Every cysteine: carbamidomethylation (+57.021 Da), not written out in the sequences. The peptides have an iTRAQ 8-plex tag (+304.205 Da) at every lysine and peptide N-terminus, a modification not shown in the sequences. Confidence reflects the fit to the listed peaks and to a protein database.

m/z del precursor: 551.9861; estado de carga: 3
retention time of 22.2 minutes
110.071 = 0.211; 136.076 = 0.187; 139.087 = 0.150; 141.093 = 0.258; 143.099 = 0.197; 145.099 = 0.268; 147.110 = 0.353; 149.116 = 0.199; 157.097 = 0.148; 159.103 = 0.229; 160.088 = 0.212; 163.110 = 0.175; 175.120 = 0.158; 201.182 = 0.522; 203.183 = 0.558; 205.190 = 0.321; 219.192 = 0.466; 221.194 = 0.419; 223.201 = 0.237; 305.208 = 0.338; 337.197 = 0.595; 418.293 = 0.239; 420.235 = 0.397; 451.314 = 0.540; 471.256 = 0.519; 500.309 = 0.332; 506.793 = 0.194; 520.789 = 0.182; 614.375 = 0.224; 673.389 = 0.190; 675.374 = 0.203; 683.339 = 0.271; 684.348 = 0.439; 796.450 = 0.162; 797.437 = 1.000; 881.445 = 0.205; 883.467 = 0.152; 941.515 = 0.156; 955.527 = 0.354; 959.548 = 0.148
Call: RPDGPNVYK (95%)
Modifications: only the fixed ones | Formula: C60[13C]14H120N20[15N]2O20 | Calculated mass: 1652.9460 Da | Precursor mass error: -5.7 ppm | Explained intensity: 23% | Bonds covered: 4 of 8 | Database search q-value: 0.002 | Order taken from the database: R1-D3, G4-N6
Identified fragments: 136.08 = imm(Y), 305.21 = intact tag, 337.20 = b3(2+), 451.31 = y1, 471.26 = b6(2+), 520.79 = b7(2+), 614.38 = y2, 673.39 = b3

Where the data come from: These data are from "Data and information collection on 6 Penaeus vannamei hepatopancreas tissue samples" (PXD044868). This sample is of Penaeus vannamei origin. Experimental condition: material: hepatopancreas; treatment: white spot syndrome virus infection; time: 12 h post infection. Digestion protease: trypsin. The mass spectrometer was Q Exactive HF.